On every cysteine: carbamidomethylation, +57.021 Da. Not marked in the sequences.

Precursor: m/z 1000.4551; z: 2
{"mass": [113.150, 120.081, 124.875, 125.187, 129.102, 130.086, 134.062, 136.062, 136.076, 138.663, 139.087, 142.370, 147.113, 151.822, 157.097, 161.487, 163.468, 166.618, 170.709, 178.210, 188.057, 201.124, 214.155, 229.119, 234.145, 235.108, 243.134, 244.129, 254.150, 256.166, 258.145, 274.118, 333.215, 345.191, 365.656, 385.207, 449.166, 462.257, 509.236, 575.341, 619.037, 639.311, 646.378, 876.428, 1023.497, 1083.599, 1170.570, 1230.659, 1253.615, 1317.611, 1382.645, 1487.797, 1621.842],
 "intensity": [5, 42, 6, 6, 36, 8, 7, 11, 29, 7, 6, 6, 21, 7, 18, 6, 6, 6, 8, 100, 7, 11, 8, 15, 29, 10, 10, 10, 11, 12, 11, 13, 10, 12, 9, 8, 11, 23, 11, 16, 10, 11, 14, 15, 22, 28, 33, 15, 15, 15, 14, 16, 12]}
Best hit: VGSFYEM[Oxidation]FFDDAIEVSK
Conf.: 99%
PTMs: oxidation on M7
Calculated mass: 1998.8921 Da
Mass error: +1.8 ppm
Explained intensity: 54%
Residues whose order the peaks leave open: V1-G2, F4-E6
Explained peaks: imm. F (120.081) | a2 (129.102) | y10 (1170.570) | imm. Y (136.076) | y2 (234.145) | y4 (462.257) | y9 (1023.497) | y1 (147.113) | b2 (157.097) | y5 (575.341) | internal EV (229.119) | y11 (1317.611) | y11-CH4SO (1253.615) | y8 (876.428) | y6 (646.378) | y12-CH4SO (1382.645) | internal EV-CO (201.124) | internal FDDA (449.166) | internal IE (243.134) | b3 (244.129) | internal SF (235.108) | y3 (333.215) | y1-NH3 (130.086) | b2-H2O (139.087)

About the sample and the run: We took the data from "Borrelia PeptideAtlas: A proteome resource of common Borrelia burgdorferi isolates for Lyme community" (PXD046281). organism=Borreliella burgdorferi. Sample conditions: run type: fraction series; strain: B31-5A4; extract: total proteome, high pH reversed-phase fractionation; fraction: fraction 2.